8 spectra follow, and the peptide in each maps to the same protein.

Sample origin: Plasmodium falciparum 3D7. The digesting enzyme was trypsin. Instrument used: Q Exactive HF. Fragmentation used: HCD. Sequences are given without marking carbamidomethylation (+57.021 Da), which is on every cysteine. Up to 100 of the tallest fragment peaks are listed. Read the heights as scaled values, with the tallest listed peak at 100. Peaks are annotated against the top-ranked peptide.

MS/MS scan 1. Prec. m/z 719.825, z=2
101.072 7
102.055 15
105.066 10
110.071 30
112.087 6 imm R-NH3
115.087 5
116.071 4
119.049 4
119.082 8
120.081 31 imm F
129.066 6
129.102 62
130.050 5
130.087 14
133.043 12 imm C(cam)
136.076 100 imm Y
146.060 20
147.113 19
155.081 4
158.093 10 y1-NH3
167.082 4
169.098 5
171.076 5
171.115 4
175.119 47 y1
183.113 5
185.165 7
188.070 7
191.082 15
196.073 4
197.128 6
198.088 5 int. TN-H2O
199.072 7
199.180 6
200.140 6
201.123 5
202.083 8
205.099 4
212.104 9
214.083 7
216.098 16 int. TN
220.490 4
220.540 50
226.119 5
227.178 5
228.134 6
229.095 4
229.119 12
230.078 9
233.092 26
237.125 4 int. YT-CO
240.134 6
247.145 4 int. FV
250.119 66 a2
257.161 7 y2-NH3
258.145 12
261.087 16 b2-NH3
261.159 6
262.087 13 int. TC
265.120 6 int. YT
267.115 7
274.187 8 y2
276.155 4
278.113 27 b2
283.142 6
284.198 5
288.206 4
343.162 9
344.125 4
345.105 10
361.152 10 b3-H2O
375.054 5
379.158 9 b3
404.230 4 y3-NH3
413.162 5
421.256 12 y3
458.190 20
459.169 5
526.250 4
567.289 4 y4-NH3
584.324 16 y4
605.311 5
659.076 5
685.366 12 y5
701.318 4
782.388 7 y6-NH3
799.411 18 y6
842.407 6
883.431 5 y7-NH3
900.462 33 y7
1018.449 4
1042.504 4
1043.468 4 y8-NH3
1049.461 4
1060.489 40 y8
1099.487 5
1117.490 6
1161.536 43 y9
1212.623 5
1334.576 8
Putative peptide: NYTCTNTYFVR (0.99)

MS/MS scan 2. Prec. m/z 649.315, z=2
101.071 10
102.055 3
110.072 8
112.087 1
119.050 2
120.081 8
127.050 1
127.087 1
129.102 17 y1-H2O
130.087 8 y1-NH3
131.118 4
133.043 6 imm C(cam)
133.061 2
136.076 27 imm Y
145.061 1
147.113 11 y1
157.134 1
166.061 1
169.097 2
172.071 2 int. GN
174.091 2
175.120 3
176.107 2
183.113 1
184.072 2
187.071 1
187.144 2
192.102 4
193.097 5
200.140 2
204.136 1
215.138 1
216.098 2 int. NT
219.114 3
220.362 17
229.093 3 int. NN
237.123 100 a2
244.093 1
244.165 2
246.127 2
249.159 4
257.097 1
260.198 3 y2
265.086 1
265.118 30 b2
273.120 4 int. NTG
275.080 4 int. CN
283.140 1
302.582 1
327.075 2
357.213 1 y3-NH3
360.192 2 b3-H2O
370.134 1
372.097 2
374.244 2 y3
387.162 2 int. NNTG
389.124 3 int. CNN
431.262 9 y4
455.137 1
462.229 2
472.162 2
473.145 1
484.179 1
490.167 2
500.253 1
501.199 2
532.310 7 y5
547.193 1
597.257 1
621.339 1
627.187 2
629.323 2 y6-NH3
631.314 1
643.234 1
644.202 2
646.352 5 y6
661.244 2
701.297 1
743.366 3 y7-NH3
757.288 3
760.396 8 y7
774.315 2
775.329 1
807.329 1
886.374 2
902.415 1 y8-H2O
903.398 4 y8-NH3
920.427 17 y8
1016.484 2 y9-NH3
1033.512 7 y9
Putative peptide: TYICNNTGNIK (0.99)

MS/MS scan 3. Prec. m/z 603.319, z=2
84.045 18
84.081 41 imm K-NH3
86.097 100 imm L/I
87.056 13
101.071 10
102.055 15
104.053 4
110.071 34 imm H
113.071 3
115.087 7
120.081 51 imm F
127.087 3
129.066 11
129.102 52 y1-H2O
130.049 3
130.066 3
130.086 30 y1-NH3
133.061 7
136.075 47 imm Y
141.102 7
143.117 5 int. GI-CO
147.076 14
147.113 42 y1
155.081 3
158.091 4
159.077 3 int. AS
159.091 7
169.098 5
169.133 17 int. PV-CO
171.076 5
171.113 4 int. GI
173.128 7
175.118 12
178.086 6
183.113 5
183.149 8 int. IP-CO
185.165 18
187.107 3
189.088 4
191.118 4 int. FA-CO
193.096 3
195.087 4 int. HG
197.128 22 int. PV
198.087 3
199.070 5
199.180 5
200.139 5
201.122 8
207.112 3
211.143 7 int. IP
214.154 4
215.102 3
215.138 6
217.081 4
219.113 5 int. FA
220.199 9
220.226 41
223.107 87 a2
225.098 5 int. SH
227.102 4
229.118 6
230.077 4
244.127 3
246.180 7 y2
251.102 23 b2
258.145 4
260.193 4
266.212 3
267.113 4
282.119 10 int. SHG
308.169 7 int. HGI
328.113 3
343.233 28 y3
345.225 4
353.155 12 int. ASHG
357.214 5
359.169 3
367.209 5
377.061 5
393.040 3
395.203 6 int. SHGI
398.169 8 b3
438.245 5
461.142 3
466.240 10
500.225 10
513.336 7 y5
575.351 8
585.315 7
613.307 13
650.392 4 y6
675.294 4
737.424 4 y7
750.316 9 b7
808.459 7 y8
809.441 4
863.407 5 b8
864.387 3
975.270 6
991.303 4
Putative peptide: SYFASHGIPVK (0.99)

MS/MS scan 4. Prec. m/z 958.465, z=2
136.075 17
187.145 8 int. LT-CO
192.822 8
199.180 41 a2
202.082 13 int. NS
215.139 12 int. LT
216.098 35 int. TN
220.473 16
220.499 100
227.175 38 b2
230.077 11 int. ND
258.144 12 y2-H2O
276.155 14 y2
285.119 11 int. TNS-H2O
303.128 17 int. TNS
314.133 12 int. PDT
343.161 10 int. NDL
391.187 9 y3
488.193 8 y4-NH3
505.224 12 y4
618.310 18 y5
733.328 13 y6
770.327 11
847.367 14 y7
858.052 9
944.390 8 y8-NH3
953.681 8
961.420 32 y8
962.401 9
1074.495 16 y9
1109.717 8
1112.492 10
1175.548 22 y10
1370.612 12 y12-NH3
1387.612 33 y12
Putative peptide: ILTNSPDTLNNDLNDEK (0.99)

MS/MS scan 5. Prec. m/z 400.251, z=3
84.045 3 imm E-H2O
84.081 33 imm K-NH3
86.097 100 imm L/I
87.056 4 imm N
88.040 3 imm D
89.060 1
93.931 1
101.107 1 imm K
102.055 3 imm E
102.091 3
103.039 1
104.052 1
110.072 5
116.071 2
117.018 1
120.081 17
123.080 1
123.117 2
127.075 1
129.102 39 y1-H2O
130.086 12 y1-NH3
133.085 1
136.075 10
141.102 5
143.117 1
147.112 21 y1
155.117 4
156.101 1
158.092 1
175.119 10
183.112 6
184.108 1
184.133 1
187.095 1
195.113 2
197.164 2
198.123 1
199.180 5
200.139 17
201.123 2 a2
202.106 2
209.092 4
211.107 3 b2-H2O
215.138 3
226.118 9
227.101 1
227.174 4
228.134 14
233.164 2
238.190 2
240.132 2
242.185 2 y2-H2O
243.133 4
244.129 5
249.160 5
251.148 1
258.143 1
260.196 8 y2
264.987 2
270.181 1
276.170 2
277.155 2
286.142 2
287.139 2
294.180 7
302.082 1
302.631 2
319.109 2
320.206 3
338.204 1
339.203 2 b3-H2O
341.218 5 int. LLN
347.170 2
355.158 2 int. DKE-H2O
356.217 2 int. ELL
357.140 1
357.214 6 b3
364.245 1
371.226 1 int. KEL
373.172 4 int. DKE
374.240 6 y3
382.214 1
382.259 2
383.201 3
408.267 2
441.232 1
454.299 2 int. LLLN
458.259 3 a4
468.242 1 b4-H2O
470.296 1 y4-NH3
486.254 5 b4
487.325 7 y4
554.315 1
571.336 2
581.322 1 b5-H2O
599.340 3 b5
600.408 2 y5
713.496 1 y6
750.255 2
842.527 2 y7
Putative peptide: IDKELLLNIK (0.99)

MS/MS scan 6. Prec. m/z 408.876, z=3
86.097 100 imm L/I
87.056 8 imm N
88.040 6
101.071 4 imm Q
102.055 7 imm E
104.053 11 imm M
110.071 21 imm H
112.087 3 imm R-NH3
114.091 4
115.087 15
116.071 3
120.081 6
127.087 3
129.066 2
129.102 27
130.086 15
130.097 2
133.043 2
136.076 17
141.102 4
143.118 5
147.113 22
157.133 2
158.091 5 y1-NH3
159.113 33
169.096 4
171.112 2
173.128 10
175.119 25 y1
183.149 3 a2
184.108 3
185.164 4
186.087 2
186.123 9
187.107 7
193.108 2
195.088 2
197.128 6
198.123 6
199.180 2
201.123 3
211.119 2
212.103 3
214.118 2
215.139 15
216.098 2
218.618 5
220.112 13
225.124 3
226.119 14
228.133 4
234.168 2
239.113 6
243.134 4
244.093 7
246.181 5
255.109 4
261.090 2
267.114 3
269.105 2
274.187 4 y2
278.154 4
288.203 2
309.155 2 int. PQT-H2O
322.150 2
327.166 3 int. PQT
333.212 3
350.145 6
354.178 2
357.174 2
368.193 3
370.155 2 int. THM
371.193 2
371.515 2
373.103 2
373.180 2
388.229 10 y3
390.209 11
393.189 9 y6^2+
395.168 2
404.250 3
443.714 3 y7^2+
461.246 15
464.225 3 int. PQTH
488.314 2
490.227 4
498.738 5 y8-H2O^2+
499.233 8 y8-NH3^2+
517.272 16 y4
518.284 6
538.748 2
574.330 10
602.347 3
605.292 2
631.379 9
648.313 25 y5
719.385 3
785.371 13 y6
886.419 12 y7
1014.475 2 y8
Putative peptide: LPQTHMENVR (0.99)

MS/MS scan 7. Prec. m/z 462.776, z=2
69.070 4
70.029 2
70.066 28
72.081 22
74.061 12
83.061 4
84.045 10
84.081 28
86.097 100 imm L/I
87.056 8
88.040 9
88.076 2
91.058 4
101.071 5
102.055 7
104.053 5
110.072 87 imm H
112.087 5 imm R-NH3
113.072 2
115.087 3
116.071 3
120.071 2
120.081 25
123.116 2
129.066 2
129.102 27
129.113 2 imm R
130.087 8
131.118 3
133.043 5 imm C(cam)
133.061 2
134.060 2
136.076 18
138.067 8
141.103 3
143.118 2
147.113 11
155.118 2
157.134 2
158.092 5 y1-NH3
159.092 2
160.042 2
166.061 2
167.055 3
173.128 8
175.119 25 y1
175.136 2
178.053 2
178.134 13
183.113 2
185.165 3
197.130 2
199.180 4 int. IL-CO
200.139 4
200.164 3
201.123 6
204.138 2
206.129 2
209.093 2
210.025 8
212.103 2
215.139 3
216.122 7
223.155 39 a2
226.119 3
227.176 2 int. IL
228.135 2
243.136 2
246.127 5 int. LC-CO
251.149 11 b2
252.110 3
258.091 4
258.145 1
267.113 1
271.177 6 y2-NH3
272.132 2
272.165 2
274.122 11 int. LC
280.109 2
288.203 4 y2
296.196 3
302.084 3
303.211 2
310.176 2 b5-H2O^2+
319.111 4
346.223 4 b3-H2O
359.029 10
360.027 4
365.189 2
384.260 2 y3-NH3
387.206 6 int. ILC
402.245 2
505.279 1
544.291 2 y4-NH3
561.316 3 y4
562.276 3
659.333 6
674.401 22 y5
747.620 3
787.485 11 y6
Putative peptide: HILCIIR (0.98)

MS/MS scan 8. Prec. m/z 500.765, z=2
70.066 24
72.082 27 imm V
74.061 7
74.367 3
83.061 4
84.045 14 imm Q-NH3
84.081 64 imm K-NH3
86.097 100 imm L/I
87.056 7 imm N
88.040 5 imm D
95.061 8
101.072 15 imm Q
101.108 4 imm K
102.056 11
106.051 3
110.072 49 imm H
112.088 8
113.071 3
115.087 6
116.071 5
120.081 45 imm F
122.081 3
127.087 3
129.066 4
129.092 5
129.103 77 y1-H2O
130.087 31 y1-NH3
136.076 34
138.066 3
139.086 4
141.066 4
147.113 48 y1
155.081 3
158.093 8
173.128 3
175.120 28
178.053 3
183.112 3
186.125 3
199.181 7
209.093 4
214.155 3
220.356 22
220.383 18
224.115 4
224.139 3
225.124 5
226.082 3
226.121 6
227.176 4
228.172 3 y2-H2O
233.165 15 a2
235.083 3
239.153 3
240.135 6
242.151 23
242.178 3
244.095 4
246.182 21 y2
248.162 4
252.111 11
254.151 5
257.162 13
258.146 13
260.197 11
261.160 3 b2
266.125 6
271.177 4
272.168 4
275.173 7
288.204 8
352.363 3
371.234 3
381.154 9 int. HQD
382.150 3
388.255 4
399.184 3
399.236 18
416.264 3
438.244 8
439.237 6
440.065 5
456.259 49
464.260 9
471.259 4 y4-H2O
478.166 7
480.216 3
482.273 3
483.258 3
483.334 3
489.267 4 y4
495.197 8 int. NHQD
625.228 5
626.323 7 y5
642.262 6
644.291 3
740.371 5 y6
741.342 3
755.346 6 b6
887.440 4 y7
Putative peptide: IFNHQDVK (0.99)

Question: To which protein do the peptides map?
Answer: HECT-type E3 ubiquitin transferase (PF3D7_0826100, Q8IB94).